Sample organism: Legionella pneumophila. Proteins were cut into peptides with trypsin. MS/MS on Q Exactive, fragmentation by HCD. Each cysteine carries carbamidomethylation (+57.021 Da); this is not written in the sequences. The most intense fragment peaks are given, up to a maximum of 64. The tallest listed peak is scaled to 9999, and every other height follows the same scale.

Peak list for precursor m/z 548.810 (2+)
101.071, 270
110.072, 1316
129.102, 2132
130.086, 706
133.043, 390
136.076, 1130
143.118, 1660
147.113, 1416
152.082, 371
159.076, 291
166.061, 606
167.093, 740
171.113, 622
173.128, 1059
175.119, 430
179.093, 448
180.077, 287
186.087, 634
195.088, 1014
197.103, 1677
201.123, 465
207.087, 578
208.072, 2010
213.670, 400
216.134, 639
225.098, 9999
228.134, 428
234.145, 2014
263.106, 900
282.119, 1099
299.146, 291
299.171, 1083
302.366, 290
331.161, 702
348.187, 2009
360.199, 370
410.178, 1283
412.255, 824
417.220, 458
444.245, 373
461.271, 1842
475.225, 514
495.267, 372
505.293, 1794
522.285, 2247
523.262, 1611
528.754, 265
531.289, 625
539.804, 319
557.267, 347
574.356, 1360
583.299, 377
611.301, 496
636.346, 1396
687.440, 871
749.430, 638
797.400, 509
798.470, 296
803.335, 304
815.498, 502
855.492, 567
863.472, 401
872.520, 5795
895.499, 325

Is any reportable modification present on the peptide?
No, there is none to report.

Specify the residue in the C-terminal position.
K (lysine).

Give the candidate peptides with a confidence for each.
SHGQIILNSK (almost certain)

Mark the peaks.
147.113  y1
234.145  y2
348.187  y3
461.271  y4
574.356  y5
687.440  y6
815.498  y7
872.520  y8
505.293  y9++
225.098  b2
282.119  b3
410.178  b4
523.262  b5
636.346  b6
749.430  b7
863.472  b8
129.102  y1-H2O
130.086  y1-NH3
216.134  y2-H2O
331.161  y3-NH3
444.245  y4-NH3
798.470  y7-NH3
855.492  y8-NH3
207.087  b2-H2O
197.103  a2
495.267  a5
539.804  precursor-H2O++
167.093  int HG-CO
186.087  int GQ
195.088  int HG
228.134  int LN
299.171  int GQI
412.255  int GQII
101.071  imm. Q
110.072  imm. H

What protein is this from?
AsmA family protein (JBK99_10090, A0AAN5TBB5), residues 162 to 171 (other genes whose proteins hold it: 1).

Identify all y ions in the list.
y1, y2, y3, y4, y5, y6, y7, y8 and y9.

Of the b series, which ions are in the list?
b2, b3, b4, b5, b6, b7 and b8.